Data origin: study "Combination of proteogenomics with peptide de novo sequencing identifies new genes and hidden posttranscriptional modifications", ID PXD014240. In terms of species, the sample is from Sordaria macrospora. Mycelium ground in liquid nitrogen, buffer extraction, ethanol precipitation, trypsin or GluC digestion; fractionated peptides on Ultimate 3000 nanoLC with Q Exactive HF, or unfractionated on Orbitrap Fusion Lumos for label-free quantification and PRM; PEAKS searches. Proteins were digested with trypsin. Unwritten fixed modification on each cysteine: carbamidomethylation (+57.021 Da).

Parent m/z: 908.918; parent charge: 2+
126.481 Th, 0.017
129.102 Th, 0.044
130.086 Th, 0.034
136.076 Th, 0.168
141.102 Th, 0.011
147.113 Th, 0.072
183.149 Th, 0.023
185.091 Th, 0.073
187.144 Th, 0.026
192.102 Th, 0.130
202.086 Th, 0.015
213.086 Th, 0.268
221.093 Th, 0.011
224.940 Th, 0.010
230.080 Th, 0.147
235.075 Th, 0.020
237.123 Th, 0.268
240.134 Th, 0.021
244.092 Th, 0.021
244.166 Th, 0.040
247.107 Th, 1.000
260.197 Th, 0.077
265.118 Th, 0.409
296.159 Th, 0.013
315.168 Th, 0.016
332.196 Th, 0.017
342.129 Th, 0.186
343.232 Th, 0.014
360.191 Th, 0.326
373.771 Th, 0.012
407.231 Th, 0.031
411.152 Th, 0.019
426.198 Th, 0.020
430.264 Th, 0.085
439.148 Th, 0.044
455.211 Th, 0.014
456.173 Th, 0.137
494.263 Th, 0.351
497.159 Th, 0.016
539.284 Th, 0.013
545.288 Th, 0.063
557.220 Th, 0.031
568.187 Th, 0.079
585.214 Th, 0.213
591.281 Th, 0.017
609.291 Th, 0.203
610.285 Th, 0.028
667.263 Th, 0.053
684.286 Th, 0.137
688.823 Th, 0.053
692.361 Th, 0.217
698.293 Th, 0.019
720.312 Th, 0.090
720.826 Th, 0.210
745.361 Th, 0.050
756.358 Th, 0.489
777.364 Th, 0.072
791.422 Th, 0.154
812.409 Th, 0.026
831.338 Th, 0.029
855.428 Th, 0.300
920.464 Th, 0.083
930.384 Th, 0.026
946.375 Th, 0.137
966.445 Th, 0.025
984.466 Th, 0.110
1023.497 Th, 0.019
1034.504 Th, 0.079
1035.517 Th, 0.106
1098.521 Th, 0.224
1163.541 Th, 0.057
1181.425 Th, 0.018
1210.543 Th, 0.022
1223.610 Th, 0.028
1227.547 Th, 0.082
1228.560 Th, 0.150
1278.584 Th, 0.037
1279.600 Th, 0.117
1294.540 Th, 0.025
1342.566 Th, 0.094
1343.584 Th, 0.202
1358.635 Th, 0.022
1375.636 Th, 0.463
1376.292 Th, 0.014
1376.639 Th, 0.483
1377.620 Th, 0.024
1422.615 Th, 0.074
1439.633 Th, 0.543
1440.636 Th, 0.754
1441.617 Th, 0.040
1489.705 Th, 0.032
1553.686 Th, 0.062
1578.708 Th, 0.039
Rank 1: YTLPDENEVFDSM(ox)LK
Assignment confidence: 0.99
Competing matches: nothing close
Mods: oxidation on M13 | Theoretical neutral mass: 1815.8237 Da | Intensity explained: 76% | Bonds covered: 13 of 14 | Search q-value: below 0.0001 | Source protein: TATA-binding protein interacting (TIP20) domain-containing protein (SMACR_07972, A0A8S8ZMD9) | Protein positions: 1094-1108 | Taxon: Sordaria macrospora | Measured neutral mass: 1815.821 Da | Order taken from the database: Y1-T2
Annotated peaks: 147.113 y1 | 260.197 y2 | 407.231 y3 | 494.263 y4 | 609.291 y5 | 756.358 y6 | 855.428 y7 | 984.466 y8 | 1098.521 y9 | 1227.547 y10 | 1342.566 y11 | 1439.633 y12 | 720.312 y12^2 | 265.118 b2 | 129.102 y1-18 | 130.086 y1-17 | 343.232 y3-64 | 430.264 y4-64 | 545.288 y5-64 | 591.281 y5-18 | 692.361 y6-64 | 920.464 y8-64 | 1278.584 y11-64 | 1375.636 y12-64 | 1422.615 y12-17 | 247.107 b2-18 | 360.191 b3-18 | 237.123 a2 | 185.091 internal PD-28 | 213.086 internal PD | 235.075 internal SM(ox) | 244.092 internal EN | 342.129 internal PDE | 455.211 internal LPDE | 456.173 internal PDEN | 585.214 internal PDENE | 684.286 internal PDENEV | 136.076 imm Y | 1376.639 y12-64 isotope | 1440.636 y12 isotope